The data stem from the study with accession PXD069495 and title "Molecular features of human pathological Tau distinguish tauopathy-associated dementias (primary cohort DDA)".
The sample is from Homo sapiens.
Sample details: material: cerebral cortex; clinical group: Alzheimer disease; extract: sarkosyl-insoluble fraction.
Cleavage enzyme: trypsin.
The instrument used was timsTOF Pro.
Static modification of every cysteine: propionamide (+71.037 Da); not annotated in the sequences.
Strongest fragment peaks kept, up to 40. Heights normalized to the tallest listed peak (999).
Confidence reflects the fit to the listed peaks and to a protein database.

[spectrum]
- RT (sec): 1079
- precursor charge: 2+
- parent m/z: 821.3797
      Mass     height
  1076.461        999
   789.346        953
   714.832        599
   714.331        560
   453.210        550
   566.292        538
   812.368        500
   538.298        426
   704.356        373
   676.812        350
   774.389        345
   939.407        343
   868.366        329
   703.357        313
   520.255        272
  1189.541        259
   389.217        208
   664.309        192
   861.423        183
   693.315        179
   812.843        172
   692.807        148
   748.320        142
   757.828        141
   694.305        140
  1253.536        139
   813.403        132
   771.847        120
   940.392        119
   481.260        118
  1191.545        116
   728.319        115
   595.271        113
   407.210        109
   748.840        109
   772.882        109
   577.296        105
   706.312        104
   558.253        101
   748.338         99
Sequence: VDTHIHASSCMNQK [0.99]
PTMs: only the fixed ones; Theoretical neutral mass: 1640.7399 Da; Intensity explained: 65%; Backbone bonds with an ion: 11 of 13; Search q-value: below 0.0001; Source protein: AMP deaminase 2 (AMPD2, Q01433); Protein positions: 361-374; Species: Homo sapiens; Neutral mass: 1640.745 Da; Order not shown by the fragments: T3-H4, N12-Q13
Fragment annotation:
- y3, 389.22
- b4, 453.21
- y4, 520.26
- a5, 538.30
- b5, 566.29
- y10++, 595.27
- y5, 694.31
- b6, 703.36
- y12++, 714.33
- y12++ M+1, 714.83
- b13++, 748.32
- y13++, 771.85
- b7, 774.39
- p-H2O++, 812.37
- b8, 861.42
- y7, 868.37
- y8, 939.41
- y9, 1076.46
- y10, 1189.54
- b11, 1253.54